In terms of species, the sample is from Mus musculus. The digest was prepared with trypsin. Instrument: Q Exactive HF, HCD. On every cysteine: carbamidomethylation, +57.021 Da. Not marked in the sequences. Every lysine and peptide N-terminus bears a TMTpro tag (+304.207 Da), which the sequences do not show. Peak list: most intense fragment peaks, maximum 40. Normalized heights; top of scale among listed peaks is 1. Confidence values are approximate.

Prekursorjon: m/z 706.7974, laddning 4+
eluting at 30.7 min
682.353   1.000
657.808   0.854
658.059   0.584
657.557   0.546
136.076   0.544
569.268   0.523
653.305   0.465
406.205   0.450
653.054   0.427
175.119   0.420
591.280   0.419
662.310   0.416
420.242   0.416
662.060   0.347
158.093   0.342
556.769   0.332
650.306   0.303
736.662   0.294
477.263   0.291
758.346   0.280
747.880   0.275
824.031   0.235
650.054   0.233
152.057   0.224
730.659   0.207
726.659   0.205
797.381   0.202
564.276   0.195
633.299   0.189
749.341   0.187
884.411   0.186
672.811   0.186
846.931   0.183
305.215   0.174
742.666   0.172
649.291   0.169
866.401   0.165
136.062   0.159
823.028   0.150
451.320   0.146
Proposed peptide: DGYGGSRDS(ph)YSS(ph)SRSDLYSSGR at M+1 (50%); else DGYGGSRDS(ph)YS(ph)SSRSDLYSSGR at M+1 (20%); else DGYGGSRDS(ph)YSSS(ph)RSDLYSSGR at M+1 (10%)
Interpreted peaks, taking the likeliest candidate:
- immonium Y, 136.076
- y1-NH3, 158.093
- y1, 175.119
- intact tag, 305.215
- y4, 406.205
- b1, 420.242
- b2, 477.263
- b8²⁺, 556.769
- y10²⁺, 564.276
- y5, 569.268
- b9-H3PO4²⁺, 591.280
- b10-H3PO4²⁺, 672.811
- y6, 682.353
- y7, 797.381
- y8-H2O, 866.401
- y8, 884.411